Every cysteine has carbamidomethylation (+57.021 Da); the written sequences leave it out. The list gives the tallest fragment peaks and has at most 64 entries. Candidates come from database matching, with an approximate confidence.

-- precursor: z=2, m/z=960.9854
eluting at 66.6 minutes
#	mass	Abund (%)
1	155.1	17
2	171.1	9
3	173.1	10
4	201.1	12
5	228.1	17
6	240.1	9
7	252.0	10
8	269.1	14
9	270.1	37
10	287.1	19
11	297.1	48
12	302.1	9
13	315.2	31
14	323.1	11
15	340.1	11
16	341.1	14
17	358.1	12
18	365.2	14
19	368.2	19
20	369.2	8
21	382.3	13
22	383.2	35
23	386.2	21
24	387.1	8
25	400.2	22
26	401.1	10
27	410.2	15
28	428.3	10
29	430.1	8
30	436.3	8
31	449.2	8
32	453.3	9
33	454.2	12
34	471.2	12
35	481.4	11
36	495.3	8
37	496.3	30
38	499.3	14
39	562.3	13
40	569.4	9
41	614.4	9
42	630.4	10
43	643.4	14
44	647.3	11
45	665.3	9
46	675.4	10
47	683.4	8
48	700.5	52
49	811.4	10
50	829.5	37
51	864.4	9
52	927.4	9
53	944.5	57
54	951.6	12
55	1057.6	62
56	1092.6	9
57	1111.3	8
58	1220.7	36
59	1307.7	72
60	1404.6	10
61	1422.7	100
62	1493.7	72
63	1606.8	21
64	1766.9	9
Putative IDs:
1. LGGSLADSYLDEGFLLDK[Label:13C(6)15N(2)]	99%
Mods: a heavy SILAC label on K18
Molecular formula: C80[13C]6H133N17[15N]2O30
Theoretical neutral mass: 1919.9608 Da
Precursor error: -2.4 ppm
Explained intensity: 74%
Backbone bonds with an ion: 16 of 17
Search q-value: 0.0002
From protein: T-complex protein 1 subunit beta (CCT2, P78371)
Protein's organism: Homo sapiens
Measured neutral mass: 1919.956 Da
Order taken from the database: L1-G2
Assignments: 155.1 y1 | 171.1 b2 | 228.1 b3 | 270.1 y2 | 287.1 a4 | 297.1 b4-H2O | 315.2 b4 | 365.2 y3-H2O | 383.2 y3 | 400.2 a5 | 410.2 b5-H2O | 428.3 b5 | 471.2 a6 | 481.4 b6-H2O | 496.3 y4 | 499.3 b6 | 614.4 b7 | 643.4 y5 | 683.4 b8-H2O or y6-NH3 | 700.5 y6 | 811.4 y7-H2O | 829.5 y7 | 864.4 b9 | 927.4 y8-NH3 | 944.5 y8 | 1057.6 y9 | 1092.6 b11 | 1220.7 y10 | 1307.7 y11 | 1404.6 y12-H2O | 1422.7 y12 | 1493.7 y13 | 1606.8 y14 | 1766.9 b17

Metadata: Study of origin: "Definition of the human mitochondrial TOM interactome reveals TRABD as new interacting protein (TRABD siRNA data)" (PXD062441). Sample: Homo sapiens. Experimental condition: strain: HEK293 Flp-In T-REx; material: whole cell lysate; medium: SILAC DMEM high glucose with 10% dialyzed FBS; time: 72 h after siRNA transfection; silac mix: TRABD siRNA versus non-targeting siRNA. Digested with trypsin. The fragmentation method was HCD, and the measurements were made on Orbitrap Ascend. Expect fragment mass errors of up to 0.5 m/z.